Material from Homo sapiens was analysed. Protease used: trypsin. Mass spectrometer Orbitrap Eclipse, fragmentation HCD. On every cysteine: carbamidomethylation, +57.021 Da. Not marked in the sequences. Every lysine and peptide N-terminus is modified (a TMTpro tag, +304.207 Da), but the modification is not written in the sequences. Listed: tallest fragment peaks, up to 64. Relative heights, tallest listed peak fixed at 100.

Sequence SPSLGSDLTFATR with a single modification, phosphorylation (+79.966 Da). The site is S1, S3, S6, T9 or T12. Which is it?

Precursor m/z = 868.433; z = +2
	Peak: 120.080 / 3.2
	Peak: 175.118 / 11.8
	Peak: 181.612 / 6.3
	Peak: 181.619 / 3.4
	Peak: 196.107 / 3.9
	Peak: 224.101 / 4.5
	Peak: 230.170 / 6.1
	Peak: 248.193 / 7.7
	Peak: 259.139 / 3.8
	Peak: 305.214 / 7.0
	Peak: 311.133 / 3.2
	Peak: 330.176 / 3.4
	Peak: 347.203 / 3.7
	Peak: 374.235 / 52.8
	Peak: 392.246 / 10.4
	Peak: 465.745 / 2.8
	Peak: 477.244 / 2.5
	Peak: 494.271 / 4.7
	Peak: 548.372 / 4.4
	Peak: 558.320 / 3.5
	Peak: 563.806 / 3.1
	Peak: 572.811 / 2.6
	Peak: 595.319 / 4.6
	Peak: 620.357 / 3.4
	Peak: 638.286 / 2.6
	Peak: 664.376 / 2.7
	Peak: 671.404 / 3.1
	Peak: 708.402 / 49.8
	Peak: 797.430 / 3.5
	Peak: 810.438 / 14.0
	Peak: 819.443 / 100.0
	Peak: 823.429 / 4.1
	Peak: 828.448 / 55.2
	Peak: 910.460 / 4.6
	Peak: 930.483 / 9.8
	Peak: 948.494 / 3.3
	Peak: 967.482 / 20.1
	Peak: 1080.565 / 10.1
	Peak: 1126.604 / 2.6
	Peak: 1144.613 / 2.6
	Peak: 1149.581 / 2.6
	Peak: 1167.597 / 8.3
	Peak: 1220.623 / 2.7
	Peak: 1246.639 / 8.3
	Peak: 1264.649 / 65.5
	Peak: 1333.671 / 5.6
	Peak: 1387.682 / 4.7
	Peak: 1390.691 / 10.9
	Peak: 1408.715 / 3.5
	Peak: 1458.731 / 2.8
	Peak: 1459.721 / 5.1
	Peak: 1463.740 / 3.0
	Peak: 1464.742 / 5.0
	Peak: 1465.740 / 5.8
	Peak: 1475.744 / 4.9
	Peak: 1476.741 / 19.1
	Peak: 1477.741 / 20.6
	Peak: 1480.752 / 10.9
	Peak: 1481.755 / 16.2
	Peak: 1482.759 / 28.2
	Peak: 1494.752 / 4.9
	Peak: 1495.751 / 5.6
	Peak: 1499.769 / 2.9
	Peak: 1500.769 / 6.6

For y11 at 1167.597 and y12 at 1264.649, S1 gives a match and placement on S3 gives none. It is S1, and not S6, that fits y9 at 967.482, y10 at 1080.565 and y12 at 1264.649. A fit to y6 at 708.402, y9 at 967.482 and y12 at 1264.649 is obtained with S1 and not with T9. The position is S1, as in S[Phospho]PSLGSDLTFATR.

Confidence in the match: 0.99
Fragment matches: precursor-H3PO4(2+) (819.443), y12 (1264.649), y6 (708.402), y9 (967.482), y1 (175.118), y10 (1080.565), b7-H3PO4 (930.483), y11 (1167.597), y12-H2O (1246.639), intact tag (305.214), y4 (494.271), y5 (595.319), y8 (910.460), y7 (823.429), y2-NH3 (259.139), y3 (347.203), b3-H3PO4 (558.320), y3-NH3 (330.176), imm(F) (120.080), b4-H3PO4 (671.404), b9-H3PO4 (1144.613), b3-H2O (638.286), y11-H2O (1149.581), y4-NH3 (477.244)